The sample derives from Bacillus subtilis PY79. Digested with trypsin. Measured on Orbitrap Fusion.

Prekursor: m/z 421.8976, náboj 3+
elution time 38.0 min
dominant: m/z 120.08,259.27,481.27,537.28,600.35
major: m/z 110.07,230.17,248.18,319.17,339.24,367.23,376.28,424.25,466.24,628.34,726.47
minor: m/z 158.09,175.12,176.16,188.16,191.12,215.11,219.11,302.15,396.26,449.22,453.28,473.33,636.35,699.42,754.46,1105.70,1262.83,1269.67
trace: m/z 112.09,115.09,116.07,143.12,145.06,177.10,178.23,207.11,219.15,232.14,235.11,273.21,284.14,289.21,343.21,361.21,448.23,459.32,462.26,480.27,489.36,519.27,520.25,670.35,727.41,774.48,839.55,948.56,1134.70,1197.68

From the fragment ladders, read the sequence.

The precursor, m/z 421.8976 with charge state 3+, has neutral mass 1262.671 Da.

Stepping through the y ions from the C-terminus, beginning from water plus a proton (19.018):
y1 175.12: +156.10 = R
y2 232.14: +57.02 = G
y3 319.17: +87.03 = S
y4 466.24: +147.07 = F
y5 537.28: +71.04 = A
y6 636.35: +99.07 = V
What remains between the final y ion and the whole peptide (MH+)? 627.33 = a stretch of undetermined residues

The b ions, taken from the N-terminus, build up from a proton (1.007):
b1 367.23: +366.22 = H with the terminal +229.16
b2 424.25: +57.02 = G
b3 481.27: +57.02 = G
b4 628.34: +147.07 = F
b5 727.41: +99.07 = V

Match: (+229.16)-HGGFVAFSGR, calculated mass 1262.672 Da.

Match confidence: 0.99
Fragment annotation:
| m/z | ion |
|---|---|
| 110.07 | immonium H |
| 112.09 | immonium R-NH3 |
| 120.08 | immonium F |
| 145.06 | int(SG) |
| 158.09 | y1-NH3 |
| 175.12 | y1 |
| 191.12 | int(AF-CO) |
| 207.11 | int(FS-CO) |
| 215.11 | y2-NH3 |
| 219.11 | int(AF) |
| 230.17 | cleaved tag |
| 232.14 | y2 |
| 235.11 | int(FS) |
| 302.15 | y3-NH3 |
| 319.17 | y3 |
| 339.24 | a1 |
| 367.23 | b1 |
| 396.26 | a2 |
| 424.25 | b2 |
| 448.23 | y4-H2O |
| 449.22 | y4-NH3 |
| 453.28 | a3 |
| 466.24 | y4 |
| 481.27 | b3 |
| 519.27 | y5-H2O |
| 520.25 | y5-NH3 |
| 537.28 | y5 |
| 600.35 | a4 |
| 628.34 | b4 |
| 636.35 | y6 |
| 699.42 | a5 |
| 727.41 | b5 |